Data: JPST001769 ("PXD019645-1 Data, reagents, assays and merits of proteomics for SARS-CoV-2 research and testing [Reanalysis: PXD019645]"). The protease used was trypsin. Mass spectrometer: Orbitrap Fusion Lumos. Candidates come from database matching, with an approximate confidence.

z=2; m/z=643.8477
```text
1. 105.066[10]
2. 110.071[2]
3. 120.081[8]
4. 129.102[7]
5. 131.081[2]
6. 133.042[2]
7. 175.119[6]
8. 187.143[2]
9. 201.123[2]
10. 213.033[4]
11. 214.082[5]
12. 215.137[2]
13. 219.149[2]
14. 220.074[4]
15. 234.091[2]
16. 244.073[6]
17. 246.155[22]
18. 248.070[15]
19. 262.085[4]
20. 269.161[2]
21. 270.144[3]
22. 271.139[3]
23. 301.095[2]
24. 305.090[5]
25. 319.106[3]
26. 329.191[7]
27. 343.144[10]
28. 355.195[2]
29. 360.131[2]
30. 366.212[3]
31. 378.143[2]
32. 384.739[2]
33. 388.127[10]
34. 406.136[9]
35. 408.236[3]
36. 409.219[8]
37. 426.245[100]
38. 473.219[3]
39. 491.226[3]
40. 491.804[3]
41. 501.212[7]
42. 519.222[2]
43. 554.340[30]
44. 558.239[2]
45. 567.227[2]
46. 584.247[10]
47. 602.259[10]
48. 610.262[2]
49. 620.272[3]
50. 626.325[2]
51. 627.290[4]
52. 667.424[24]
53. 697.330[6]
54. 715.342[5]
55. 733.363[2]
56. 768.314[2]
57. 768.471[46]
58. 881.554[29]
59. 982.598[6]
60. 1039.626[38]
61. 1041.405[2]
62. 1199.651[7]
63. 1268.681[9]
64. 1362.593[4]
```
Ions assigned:
175.119  y1+ +R
329.191  y3+ +PG
426.245  y4+ +P
554.340  y5+ +K
667.424  y6+ +L
768.471  y7+ +T
384.739  y7++
881.554  y8+ +L
982.598  y9+ +T
491.804  y9++
1039.626  y10+ +G
1199.651  y11+ +C(+57.02)
248.070  b2+ +SC(+57.02)
305.090  b3+ +G
406.136  b4+ +T
519.222  b5+ +L
620.272  b6+ +T
408.236  y4-H2O+
409.219  y4-NH3+
388.127  b4-H2O+
501.212  b5-H2O+
602.259  b6-H2O+
715.342  b7-H2O+
220.074  a2+
378.143  a4+
491.226  a5+
187.143  int. TL-CO
215.137  int. TL
301.095  int. C(+57.02)GT-H2O
319.106  int. C(+57.02)GT
133.042  immonium C(cam)
Proposed sequence: SC(+57.02)GTLTLKPPGR - secure
Modified residues: carbamidomethylation on C2 | Formula: C54H95N17O17S | Residues whose order the peaks leave open: P10-G11